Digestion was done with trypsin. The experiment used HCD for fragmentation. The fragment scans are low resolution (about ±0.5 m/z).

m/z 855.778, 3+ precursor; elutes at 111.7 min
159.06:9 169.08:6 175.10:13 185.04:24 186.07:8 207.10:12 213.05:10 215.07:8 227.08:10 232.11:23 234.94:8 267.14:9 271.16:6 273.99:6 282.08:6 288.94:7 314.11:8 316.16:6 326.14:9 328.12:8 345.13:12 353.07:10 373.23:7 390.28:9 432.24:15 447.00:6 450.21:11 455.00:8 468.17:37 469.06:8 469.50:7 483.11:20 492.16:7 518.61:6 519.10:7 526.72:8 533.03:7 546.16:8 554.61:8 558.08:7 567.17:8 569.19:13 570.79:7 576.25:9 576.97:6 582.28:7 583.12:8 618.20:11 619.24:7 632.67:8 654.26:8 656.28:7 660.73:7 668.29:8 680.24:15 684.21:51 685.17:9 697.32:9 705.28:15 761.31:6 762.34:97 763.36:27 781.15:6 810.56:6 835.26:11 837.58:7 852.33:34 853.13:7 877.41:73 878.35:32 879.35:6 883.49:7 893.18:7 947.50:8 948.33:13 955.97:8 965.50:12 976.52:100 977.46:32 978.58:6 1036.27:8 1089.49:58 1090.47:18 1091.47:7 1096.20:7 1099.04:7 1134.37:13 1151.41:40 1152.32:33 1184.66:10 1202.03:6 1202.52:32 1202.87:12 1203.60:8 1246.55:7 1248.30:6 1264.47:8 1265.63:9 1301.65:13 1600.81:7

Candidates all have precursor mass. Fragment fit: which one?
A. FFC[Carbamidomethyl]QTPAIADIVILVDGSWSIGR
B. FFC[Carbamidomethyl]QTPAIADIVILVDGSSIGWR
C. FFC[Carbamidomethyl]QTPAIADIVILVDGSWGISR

A, FFC[Carbamidomethyl]QTPAIADIVILVDGSWSIGR.

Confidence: 99%
Annotation: {"y1": 175.10, "y2": 232.11, "y3": 345.13, "y4": 432.24, "y5": 618.20, "y6": 705.28, "y6²⁺": 353.07, "y7": 762.34, "y8": 877.41, "y9": 976.52, "y10": 1089.49, "y11": 1202.52, "y12": 1301.65, "y15": 1600.81, "y17²⁺": 893.18, "b3": 455.00, "b4": 583.12, "b5": 684.21, "b6": 781.15, "b7": 852.33, "b10": 1151.41, "b10²⁺": 576.25, "b11": 1264.47, "b11²⁺": 632.67, "y2-NH3": 215.07, "y3-NH3": 328.12, "b7-NH3": 835.26, "b8-NH3": 948.33, "b10-NH3": 1134.37, "b11-H2O": 1246.55, "a2": 267.14, "a5": 656.28, "b8 or b18-H2O²⁺": 965.50, "imm. W": 159.06, "b5 iso1": 685.17, "y7 iso1": 763.36, "b7 iso1": 853.13, "y8 iso1": 878.35, "y9 iso1": 977.46, "y10 iso1": 1090.47, "b10 iso1": 1152.32}